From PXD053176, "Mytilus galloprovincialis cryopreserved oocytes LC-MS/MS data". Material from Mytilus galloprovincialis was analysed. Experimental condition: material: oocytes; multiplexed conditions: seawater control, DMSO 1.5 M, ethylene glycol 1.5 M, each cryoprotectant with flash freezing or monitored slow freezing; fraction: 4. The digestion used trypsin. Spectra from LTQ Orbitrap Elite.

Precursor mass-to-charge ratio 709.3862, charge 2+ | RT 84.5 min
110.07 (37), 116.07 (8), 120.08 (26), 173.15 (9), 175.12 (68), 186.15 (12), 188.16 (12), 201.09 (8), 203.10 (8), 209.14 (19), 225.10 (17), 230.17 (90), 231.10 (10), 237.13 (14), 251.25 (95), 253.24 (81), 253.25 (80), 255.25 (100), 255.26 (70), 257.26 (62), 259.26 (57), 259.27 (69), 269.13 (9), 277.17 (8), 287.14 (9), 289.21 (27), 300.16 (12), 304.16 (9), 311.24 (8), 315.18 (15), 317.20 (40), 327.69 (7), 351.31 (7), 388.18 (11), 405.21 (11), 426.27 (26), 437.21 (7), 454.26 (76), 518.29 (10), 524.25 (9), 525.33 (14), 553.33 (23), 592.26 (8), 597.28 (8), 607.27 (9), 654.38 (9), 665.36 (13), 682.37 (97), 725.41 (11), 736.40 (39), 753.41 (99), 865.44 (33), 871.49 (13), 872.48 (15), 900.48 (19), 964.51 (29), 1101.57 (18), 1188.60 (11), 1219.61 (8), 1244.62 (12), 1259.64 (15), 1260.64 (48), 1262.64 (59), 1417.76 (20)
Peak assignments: Imm-H at 110.07 | Imm-F at 120.08 | y1 at 175.12 | cleaved tag at 230.17 | y2-NH3 at 287.14 | a1 at 289.21 | int. VEA at 300.16 | y2 at 304.16 | b1 at 317.20 | y3-NH3 at 388.18 | y3 at 405.21 | a2 at 426.27 | int. HVEA at 437.21 | b2 at 454.26 | y4 at 518.29 | a3 at 525.33 | b3 at 553.33 | a4 at 654.38 | y5 at 665.36 | b4 at 682.37 | a5 at 725.41 | y6 at 736.40 | b5 at 753.41 | y7 at 865.44 | a6 at 872.48 | b6 at 900.48 | y8 at 964.51 | y9 at 1101.57 | precursor at 1417.76
Likeliest peptide: [+229.1629]-SHVEAFLTER (0.99)
Modified residues: a TMT 6/10/11-plex tag on the N-terminus
Formula: C60[13C]4H101N16[15N]O19
Calculated mass: 1416.7564 Da
Backbone bonds with an ion: 9 of 9
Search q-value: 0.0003
Protein: VWFD domain-containing protein (MGAL_10B092382A, A0A8B6HNF8)
Residues: 1798-1807
Taxon: Mytilus galloprovincialis
Observed mass: 1416.758 Da
Residues whose order the peaks leave open: none